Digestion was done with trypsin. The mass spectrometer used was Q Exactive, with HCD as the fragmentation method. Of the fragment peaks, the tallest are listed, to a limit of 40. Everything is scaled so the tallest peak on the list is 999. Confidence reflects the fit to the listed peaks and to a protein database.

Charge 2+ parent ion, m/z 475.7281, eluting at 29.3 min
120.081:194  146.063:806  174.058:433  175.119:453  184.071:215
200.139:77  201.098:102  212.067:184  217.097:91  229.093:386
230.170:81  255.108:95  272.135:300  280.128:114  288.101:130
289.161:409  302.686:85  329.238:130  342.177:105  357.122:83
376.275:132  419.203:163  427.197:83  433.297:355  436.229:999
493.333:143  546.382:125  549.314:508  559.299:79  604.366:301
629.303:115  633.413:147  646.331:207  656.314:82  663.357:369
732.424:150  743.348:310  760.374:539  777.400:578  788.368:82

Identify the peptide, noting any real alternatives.
(+42.01)-MNNLFNR, probability 99%

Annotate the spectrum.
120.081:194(imm. F)  146.063:806(a1)  174.058:433(b1)  175.119:453(y1)  184.071:215(n/a)
200.139:77(n/a)  201.098:102(NN-CO internal)  212.067:184(n/a)  217.097:91(n/a)  229.093:386(NN internal)
230.170:81(n/a)  255.108:95(n/a)  272.135:300(y2-NH3)  280.128:114(n/a)  288.101:130(b2)
289.161:409(y2)  302.686:85(n/a)  329.238:130(n/a)  342.177:105(NNL internal)  357.122:83(n/a)
376.275:132(n/a)  419.203:163(y3-NH3)  427.197:83(n/a)  433.297:355(n/a)  436.229:999(y3)
493.333:143(n/a)  546.382:125(n/a)  549.314:508(y4)  559.299:79(n/a)  604.366:301(n/a)
629.303:115(n/a)  633.413:147(n/a)  646.331:207(y5-NH3)  656.314:82(n/a)  663.357:369(y5)
732.424:150(n/a)  743.348:310(n/a)  760.374:539(y6-NH3)  777.400:578(y6)  788.368:82(n/a)

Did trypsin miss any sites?
No site was missed.

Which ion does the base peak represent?
m/z 436.229 is identified as y3, representing the last 3 residues (FNR), charge 1+.